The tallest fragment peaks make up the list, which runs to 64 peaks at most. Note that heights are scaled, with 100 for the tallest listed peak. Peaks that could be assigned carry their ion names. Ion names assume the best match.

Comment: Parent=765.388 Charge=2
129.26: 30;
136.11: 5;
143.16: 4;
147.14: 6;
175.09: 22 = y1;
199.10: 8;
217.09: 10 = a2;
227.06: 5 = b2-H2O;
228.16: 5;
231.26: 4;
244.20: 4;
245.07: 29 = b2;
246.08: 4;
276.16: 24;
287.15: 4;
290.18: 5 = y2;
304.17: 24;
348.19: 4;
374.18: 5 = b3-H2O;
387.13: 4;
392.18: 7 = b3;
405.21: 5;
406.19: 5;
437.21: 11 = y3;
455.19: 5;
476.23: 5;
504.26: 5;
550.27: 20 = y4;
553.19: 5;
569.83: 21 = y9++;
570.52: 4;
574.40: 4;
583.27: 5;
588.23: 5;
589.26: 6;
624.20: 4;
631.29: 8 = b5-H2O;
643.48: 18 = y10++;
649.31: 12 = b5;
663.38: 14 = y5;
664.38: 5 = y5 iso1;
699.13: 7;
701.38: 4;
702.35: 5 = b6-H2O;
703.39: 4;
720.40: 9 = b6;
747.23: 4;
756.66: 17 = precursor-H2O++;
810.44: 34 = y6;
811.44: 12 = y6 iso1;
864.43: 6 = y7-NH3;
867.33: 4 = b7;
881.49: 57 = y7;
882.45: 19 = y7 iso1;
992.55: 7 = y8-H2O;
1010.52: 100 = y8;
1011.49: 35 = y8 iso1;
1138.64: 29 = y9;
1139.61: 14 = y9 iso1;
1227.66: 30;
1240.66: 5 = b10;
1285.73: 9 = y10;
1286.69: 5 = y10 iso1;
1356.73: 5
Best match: DEFKEAFLLFDR (prob. 99%)
Modifications: none
Calculated mass: 1528.7562 Da
Bond coverage: 10 of 11
Protein's organism: Homo sapiens
Termini: one end was not made by the enzyme
Order not shown by the fragments: D1-E2

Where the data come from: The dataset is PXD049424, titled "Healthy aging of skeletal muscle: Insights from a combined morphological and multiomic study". Sample from Homo sapiens. Digestion: trypsin. Setup: Orbitrap Fusion Lumos, HCD. Fragment masses are of low resolution, good to about 0.5 m/z.